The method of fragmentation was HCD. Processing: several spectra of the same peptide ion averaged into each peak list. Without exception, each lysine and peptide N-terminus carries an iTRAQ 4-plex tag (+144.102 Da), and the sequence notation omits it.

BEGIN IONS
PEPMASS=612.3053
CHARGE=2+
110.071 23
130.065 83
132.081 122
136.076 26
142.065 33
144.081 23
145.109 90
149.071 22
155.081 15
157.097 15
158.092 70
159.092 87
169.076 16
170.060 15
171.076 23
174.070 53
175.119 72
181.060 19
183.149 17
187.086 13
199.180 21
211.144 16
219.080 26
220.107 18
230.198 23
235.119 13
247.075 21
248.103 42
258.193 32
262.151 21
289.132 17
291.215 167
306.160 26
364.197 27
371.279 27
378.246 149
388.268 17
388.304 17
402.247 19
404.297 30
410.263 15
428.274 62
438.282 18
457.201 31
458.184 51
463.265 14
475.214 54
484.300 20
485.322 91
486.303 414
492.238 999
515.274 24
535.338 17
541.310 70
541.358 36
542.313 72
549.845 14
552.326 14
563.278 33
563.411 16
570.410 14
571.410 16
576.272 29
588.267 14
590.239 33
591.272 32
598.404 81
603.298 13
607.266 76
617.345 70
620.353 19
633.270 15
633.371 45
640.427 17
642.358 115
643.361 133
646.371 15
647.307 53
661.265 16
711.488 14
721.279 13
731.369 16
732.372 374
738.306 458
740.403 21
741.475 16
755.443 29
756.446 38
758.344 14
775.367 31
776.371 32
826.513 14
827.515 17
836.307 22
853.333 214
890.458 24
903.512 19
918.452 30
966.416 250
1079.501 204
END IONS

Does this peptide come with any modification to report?
No reportable modification.

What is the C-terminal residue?
Arginine, written R.

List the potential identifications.
  LLDMDWMR (prob. 0.99)

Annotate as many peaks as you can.
whole tag 145.109, y1-17 158.092, Imm-W 159.092, y1 175.119, internal DM-28 219.080, a1 230.198, internal DM 247.075, b1 258.193, y2-17 289.132, y2 306.160, b2 371.279, y3-17 475.214, b3 486.303, y3 492.238, y4-17 590.239, precursor-18^2 603.298, y4 607.266, b4 617.345, y5-17 721.279, b5 732.372, y5 738.306, y6-17 836.307, y6 853.333, a6 890.458, b6 918.452, y7 966.416

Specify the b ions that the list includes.
b1, b2, b3, b4, b5 and b6.

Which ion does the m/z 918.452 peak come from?
The ion b6 accounts for m/z 918.452: the first 6 residues (LLDMDW), charge 1+.